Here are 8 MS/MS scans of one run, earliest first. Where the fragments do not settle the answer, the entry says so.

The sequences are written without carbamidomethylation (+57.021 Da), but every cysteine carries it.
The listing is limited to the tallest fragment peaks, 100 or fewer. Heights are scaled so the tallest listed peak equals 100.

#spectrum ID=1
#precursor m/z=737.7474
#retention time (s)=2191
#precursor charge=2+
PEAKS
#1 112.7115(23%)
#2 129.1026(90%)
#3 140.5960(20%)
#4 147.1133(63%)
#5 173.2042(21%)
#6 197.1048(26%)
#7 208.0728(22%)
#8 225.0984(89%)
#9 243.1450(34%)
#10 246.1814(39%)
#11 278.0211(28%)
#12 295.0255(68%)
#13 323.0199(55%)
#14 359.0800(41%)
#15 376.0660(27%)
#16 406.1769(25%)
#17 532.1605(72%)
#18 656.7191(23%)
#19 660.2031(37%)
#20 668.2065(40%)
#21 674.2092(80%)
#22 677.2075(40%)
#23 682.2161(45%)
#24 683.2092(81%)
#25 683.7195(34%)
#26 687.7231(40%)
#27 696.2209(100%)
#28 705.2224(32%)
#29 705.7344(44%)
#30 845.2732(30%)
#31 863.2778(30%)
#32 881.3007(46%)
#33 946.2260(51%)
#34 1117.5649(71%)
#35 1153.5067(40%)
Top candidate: unknown

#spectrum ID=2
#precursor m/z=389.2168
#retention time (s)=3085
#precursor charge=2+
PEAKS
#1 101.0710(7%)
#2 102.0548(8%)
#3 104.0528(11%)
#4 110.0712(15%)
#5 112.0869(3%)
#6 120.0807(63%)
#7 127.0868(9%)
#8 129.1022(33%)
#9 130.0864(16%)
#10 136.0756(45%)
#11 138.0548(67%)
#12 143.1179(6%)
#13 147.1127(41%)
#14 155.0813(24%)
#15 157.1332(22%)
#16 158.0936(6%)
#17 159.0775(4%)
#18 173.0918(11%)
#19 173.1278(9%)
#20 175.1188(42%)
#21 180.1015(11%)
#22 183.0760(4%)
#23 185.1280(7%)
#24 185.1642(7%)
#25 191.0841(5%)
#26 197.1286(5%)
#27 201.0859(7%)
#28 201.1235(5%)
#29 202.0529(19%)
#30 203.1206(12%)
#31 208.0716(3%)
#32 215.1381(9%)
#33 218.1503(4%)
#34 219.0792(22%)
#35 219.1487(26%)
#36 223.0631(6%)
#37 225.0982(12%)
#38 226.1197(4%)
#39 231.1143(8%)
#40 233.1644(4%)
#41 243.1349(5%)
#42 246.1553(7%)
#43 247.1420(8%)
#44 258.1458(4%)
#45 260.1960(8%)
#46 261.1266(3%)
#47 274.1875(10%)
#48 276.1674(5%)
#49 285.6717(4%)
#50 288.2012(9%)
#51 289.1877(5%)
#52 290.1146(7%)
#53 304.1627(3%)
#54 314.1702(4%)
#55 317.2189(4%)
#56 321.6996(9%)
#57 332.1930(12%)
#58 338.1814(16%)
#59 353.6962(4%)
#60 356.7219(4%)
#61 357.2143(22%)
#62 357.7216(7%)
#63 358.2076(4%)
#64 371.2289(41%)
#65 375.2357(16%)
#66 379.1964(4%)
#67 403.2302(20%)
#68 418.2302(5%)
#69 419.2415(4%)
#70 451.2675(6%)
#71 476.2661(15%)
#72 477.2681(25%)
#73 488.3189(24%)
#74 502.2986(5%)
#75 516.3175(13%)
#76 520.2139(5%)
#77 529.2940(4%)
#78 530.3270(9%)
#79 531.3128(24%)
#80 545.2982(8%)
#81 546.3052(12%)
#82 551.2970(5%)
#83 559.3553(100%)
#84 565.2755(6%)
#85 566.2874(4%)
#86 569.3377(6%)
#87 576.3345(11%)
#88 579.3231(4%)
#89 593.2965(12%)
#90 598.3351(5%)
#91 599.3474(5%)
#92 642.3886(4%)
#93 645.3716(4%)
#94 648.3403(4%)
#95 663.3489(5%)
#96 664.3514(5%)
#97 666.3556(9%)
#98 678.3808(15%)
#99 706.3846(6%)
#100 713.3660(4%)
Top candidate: AM(ox)ALSLR
Confidence in the match: highly likely
Formula: C32H60N10O10S
Precursor mass error: -3.1 ppm
Ions assigned:
imm. M	104.0528
imm. R-NH3	112.0869
b(2)-CH4SO	155.0813
y(1)-NH3	158.0936
y(1)	175.1188
a(2)	191.0841
b(2)	219.0792
b(3)-CH4SO	226.1197
y(2)	288.2012
b(3)	290.1146
y(6)-CH4SO²⁺	321.6996
y(6)²⁺	353.6962
y(3)-NH3	358.2076
y(3)	375.2357
y(4)	488.3189
y(5)	559.3553
y(6)-CH4SO	642.3886
y(6)	706.3846

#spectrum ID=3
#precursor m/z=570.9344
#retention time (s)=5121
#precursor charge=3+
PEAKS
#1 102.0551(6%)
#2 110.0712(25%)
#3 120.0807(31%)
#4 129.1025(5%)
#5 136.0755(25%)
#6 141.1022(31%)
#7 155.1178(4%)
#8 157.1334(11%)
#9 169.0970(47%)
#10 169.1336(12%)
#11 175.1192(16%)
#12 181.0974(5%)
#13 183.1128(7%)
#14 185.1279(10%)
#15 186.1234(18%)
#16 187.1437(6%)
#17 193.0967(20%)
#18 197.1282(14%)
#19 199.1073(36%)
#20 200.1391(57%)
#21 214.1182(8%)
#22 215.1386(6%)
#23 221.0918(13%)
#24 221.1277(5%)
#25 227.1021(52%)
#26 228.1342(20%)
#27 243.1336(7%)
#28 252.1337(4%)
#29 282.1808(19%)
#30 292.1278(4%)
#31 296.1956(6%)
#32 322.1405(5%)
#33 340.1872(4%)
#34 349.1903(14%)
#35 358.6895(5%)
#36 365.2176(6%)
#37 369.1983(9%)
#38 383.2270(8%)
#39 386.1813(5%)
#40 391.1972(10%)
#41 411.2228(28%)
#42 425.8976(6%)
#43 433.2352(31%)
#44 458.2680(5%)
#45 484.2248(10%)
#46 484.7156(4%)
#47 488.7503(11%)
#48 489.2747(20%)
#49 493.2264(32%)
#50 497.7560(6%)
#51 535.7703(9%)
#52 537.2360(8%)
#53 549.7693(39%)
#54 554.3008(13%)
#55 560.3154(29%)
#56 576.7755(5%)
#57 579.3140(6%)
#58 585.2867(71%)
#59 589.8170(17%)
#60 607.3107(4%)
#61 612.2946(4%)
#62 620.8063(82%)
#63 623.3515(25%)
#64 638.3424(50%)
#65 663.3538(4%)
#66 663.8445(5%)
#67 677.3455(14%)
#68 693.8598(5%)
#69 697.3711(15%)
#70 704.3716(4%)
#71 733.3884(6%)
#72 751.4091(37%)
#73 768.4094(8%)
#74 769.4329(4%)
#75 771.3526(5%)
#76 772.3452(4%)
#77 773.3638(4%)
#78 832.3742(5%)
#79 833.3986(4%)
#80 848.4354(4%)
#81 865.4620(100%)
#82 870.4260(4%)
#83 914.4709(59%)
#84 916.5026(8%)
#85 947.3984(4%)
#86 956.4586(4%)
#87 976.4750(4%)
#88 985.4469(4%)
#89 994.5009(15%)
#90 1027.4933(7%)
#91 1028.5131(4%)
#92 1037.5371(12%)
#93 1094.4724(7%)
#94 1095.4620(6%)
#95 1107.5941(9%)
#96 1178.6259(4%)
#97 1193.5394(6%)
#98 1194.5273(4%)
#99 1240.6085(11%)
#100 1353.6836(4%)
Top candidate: no peptide assigned
Several fragments fit a peptide of similar m/z: NVGHEPHVDLAALPEPALEPAHAGSGIR, charge 5, m/z 571.70; its peaks: y(1) 175.1192, b(2) 214.1182, y(5) 489.2747, y(6) 560.3154, y(7) 697.3711, y(8) 768.4094, b(7) 771.3526, y(9) 865.4620, b(8) 870.4260, b(9) 985.4469, y(10) 994.5009, y(11) 1107.5941, y(12) 1178.6259, b(12) 1240.6085, b(13) 1353.6836

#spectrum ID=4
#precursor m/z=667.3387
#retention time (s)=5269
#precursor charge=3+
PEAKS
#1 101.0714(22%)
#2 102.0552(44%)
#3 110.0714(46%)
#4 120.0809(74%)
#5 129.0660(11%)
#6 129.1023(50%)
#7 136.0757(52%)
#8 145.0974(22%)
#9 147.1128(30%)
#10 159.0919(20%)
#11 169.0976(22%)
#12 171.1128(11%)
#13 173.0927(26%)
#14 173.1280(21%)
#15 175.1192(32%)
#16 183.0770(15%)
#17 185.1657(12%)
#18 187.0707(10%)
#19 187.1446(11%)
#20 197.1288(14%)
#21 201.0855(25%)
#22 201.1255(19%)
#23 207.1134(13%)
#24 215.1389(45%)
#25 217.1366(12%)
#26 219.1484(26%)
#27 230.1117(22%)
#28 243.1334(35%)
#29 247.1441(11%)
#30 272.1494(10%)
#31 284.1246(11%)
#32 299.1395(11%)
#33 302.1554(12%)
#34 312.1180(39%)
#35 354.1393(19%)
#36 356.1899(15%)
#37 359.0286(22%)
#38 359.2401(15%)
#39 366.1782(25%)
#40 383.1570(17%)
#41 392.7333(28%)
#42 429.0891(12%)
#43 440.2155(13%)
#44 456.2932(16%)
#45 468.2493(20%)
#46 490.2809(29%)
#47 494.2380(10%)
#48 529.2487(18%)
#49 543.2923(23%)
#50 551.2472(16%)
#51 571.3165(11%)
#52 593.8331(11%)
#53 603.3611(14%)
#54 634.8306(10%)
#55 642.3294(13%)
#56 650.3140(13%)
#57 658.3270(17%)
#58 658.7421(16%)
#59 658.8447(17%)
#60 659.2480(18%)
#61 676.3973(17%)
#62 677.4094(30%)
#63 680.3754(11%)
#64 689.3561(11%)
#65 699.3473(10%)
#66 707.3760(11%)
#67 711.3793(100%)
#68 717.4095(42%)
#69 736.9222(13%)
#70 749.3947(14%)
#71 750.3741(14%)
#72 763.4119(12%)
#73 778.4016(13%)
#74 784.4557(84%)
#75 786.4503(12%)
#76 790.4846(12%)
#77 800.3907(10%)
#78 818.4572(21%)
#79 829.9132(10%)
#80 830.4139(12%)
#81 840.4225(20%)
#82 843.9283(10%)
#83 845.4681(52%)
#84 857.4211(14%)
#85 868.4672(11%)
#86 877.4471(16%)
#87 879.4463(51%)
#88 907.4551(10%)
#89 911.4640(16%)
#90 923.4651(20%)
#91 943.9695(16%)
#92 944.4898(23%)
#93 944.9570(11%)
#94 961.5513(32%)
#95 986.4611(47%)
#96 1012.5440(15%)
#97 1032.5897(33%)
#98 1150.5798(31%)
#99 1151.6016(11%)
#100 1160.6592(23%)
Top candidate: (pyro)-QAEAPAVAEPAATVPAPAEAR
Confidence in the match: about even
Ions assigned:
imm. Q	101.0714
imm. E	102.0552
y(1)	175.1192
b(2)	183.0770
y(5)²⁺	272.1494
a(3)	284.1246
b(3)	312.1180
y(7)²⁺	356.1899
b(4)	383.1570
y(5)	543.2923
b(6)	551.2472
b(7)	650.3140
y(7)	711.3793
Looks chimeric with: YAVHVETGEPMPQALLDK, charge 3, m/z 666.68; its peaks: y(1) 147.1128, b(6) 699.3473, y(7) 784.4557, b(7) 800.3907, b(8) 857.4211, b(9) 986.4611

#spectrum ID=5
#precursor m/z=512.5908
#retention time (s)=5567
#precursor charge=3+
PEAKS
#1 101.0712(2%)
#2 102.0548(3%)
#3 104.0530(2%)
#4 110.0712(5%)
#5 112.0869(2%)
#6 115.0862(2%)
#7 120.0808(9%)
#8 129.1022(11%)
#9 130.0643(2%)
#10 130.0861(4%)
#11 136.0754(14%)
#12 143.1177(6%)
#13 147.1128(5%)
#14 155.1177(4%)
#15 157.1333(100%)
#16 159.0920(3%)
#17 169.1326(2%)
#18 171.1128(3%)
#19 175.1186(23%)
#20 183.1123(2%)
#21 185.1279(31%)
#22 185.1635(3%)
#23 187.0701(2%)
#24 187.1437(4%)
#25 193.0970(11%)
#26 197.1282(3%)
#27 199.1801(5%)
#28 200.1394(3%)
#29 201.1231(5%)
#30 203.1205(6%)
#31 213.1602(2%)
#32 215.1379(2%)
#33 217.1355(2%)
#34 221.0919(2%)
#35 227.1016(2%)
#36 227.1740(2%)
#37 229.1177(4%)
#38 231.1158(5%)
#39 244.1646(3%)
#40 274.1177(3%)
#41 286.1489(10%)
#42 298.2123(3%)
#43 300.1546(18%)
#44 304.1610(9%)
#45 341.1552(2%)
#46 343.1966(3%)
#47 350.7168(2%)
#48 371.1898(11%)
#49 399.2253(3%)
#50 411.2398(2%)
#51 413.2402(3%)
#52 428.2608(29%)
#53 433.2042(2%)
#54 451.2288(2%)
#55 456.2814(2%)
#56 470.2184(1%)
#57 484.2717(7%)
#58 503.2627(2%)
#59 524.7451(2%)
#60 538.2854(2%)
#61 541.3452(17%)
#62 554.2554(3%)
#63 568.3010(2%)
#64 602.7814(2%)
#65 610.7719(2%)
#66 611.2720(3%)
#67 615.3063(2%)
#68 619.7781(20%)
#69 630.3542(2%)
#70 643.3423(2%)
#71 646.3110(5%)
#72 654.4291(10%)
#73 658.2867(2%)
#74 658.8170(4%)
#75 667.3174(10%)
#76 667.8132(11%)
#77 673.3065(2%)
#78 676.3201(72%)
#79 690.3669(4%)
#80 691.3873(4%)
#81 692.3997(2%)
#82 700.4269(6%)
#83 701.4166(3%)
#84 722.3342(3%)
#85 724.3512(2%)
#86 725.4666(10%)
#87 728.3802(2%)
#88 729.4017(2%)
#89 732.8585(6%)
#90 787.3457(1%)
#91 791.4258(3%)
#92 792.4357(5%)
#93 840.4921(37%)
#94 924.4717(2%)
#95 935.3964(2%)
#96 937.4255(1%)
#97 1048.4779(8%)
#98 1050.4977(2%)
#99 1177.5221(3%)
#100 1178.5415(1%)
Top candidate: unassigned
Several fragments fit a peptide of similar m/z: AIDALIPVGR, charge 2, m/z 512.81; its peaks: y(1) 175.1186, b(2) 185.1279, b(3) 300.1546, b(4) 371.1898, y(4) 428.2608, y(5) 541.3452, y(6) 654.4291, y(7) 725.4666, y(8) 840.4921

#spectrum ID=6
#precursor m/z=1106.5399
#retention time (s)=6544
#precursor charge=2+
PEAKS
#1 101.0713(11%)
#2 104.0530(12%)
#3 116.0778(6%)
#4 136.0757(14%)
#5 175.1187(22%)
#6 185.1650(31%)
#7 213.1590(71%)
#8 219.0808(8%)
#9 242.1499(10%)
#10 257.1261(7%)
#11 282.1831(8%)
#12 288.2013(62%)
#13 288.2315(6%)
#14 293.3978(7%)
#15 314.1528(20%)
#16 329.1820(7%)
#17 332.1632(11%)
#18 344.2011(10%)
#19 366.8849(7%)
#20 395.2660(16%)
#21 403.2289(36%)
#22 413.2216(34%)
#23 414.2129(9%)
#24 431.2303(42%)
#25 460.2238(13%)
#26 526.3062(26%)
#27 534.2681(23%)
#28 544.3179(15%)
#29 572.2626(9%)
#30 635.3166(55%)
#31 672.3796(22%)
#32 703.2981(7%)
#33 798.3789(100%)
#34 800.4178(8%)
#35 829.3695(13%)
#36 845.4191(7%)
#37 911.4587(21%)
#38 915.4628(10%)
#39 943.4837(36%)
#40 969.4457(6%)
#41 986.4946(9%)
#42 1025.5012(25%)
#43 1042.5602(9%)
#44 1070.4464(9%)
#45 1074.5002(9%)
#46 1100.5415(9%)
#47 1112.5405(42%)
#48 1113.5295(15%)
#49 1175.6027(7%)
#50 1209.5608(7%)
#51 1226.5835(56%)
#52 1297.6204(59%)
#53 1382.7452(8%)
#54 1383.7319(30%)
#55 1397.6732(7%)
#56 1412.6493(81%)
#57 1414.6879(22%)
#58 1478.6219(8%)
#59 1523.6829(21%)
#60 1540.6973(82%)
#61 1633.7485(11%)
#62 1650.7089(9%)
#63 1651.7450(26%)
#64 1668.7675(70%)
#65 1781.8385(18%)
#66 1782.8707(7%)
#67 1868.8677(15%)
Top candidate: VIMSLQQDANSNIYTMDLR
Confidence in the match: almost certain
Formula: C93H154N26O32S2
Precursor mass error: -0.5 ppm
Ions assigned:
imm. Q	101.0713
imm. M	104.0530
imm. Y	136.0757
y(1)	175.1187
a(2)	185.1650
b(2)	213.1590
internal MS	219.0808
internal LQ	242.1499
internal QQ	257.1261
y(2)	288.2013
internal IMS-H2O	314.1528
internal SLQ	329.1820
internal IMS	332.1632
b(3)	344.2011
y(3)	403.2289
b(4)-H2O	413.2216
b(4)	431.2303
internal MSLQ	460.2238
b(5)-H2O	526.3062
y(4)	534.2681
b(5)	544.3179
y(5)	635.3166
b(6)	672.3796
y(6)	798.3789
b(7)	800.4178
y(7)	911.4587
b(8)	915.4628
b(9)	986.4946
y(8)	1025.5012
b(10)	1100.5415
y(9)	1112.5405
y(10)-NH3	1209.5608
y(10)	1226.5835
y(11)	1297.6204
b(13)-NH3	1397.6732
y(12)	1412.6493
b(13)	1414.6879
y(13)-NH3	1523.6829
y(13)	1540.6973
y(14)-NH3	1651.7450
y(14)	1668.7675
y(15)	1781.8385
y(16)	1868.8677

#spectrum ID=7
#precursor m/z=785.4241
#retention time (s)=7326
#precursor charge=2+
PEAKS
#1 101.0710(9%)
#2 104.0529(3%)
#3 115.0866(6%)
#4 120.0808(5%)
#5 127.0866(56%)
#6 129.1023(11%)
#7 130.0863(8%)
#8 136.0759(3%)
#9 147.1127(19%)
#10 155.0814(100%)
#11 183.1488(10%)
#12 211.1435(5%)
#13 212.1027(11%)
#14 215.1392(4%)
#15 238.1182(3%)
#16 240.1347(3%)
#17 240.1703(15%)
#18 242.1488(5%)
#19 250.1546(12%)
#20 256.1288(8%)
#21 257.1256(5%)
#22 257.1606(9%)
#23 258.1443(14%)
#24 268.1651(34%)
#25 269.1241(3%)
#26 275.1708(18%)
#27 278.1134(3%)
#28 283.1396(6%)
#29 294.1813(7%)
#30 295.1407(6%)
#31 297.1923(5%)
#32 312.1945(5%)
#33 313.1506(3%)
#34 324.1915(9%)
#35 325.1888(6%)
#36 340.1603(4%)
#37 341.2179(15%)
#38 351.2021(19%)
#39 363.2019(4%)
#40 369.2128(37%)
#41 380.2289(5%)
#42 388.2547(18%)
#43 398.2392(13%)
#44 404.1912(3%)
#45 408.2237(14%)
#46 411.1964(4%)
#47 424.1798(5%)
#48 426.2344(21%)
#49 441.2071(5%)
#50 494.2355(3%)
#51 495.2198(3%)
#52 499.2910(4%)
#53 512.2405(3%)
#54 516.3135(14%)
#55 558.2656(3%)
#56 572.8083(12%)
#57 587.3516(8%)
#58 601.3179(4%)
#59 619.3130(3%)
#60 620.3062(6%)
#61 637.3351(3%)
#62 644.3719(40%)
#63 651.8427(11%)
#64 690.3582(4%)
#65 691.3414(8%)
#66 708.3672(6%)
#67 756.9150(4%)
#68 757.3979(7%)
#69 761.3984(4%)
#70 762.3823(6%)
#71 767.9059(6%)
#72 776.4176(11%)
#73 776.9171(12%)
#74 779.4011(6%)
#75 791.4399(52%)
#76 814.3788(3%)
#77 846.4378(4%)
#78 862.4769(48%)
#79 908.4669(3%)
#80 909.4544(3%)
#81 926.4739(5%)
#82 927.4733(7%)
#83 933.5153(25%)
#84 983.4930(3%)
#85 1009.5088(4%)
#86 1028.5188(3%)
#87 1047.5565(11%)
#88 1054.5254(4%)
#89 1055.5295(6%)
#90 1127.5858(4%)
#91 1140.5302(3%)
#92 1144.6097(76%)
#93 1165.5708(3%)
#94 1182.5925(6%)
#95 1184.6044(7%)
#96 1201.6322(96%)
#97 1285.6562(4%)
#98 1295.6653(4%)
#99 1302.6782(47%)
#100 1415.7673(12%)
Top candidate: none found

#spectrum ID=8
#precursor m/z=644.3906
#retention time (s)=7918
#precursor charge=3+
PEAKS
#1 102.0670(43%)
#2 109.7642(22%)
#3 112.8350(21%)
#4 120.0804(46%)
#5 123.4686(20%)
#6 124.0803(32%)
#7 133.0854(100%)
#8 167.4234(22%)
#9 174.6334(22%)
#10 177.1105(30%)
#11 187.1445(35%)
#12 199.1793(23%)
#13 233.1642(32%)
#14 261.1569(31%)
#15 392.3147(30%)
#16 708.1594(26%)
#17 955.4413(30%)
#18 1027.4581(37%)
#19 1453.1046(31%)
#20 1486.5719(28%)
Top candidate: no reliable match

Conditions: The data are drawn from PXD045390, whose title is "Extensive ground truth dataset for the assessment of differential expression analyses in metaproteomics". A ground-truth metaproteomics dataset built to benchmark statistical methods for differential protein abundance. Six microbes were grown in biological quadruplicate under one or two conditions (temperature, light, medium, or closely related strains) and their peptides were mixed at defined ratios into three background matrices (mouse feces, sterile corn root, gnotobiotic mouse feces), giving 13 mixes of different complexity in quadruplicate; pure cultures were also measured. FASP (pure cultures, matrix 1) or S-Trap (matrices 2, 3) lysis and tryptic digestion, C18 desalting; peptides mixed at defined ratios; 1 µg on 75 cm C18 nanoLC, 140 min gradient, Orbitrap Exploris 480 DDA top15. The enzyme used for digestion was trypsin. Fragmentation: HCD; instrument: Orbitrap Exploris 480.